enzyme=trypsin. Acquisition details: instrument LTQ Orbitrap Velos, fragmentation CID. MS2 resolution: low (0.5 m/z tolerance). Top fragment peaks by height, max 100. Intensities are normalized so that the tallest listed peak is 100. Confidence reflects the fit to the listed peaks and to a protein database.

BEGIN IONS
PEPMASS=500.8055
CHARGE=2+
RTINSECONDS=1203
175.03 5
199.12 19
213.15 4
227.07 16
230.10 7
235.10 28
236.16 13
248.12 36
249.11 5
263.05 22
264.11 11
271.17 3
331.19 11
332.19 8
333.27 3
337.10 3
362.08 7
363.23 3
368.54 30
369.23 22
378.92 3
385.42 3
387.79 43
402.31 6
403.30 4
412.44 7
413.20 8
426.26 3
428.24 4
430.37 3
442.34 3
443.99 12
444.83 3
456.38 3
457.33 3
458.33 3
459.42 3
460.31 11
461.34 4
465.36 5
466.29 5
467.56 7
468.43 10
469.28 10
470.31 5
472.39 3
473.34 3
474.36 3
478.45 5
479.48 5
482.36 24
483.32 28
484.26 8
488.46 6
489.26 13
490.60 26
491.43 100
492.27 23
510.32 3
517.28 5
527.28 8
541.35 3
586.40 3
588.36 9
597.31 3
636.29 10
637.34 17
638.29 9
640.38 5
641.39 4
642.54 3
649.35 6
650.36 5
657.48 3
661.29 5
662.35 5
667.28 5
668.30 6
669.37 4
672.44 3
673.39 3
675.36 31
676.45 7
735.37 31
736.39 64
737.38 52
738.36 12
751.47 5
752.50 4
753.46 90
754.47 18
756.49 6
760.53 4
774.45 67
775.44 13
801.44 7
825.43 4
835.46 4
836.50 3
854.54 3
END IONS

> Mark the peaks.
199.12 is a2+ | 227.07 is b2+ | 230.10 is y2-H2O+ | 248.12 is y2+ | 363.23 is y3+ | 387.79 is y7++ | 413.20 is b4+ | 460.31 is y4+ | 461.34 is y4+ 13C | 491.43 is p-H2O++ | 541.35 is b5+ | 588.36 is y5+ | 675.36 is y6+ | 676.45 is y6+ 13C | 735.37 is b7-H2O+ | 736.39 is b7-NH3+ | 753.46 is b7+ | 754.47 is b7+ 13C | 774.45 is y7+ | 775.44 is y7+ 13C | 854.54 is b8+

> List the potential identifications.
LIVSKPDTK - 99%

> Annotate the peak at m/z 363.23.
The ion y3+ accounts for m/z 363.23: the last 3 residues (DTK), charge 1+.

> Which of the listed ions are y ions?
y2, y3, y4, y5, y6 and y7.

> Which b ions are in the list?
b2, b4, b5, b7 and b8.

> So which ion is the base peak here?
The peak at m/z 491.43 is assigned to p-H2O++, which represents the whole peptide after loss of water.